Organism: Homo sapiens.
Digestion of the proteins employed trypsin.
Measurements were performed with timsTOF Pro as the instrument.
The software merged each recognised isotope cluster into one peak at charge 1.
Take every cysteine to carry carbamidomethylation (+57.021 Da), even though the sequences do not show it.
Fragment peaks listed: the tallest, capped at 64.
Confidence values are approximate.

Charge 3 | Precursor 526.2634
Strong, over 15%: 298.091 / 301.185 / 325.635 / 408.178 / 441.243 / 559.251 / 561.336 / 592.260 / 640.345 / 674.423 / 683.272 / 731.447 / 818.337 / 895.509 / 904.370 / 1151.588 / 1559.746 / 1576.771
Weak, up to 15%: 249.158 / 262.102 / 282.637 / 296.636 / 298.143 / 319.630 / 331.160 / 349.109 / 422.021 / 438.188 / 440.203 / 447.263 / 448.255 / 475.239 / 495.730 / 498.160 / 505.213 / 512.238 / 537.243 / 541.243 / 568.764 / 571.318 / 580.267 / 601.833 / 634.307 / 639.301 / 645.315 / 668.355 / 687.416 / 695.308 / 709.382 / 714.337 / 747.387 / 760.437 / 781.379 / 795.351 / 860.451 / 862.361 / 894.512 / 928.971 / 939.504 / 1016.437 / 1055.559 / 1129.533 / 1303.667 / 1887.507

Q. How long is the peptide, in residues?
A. Residue count: 13.

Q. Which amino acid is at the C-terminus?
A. It is lysine (K).

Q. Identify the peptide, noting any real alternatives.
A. CHKPCYGILFGPK 99%

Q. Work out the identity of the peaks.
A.
precursor	1576.771
y7	731.447
y5	561.336
y11^2	640.345
b2	298.091
b5	683.272
y3	301.185
y6	674.423
y10	1151.588
y8 isotope	895.509
b3-H2O	408.178
y8	894.512
y4	448.255
b8	1016.437
b9	1129.533

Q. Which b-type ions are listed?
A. b2, b5, b8 and b9.

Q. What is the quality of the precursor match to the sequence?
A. Error -0.4 ppm vs. calculated m/z 526.2636.

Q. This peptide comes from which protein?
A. Cysteine-rich protein 2 (CRIP2, P52943), residues 174 to 186.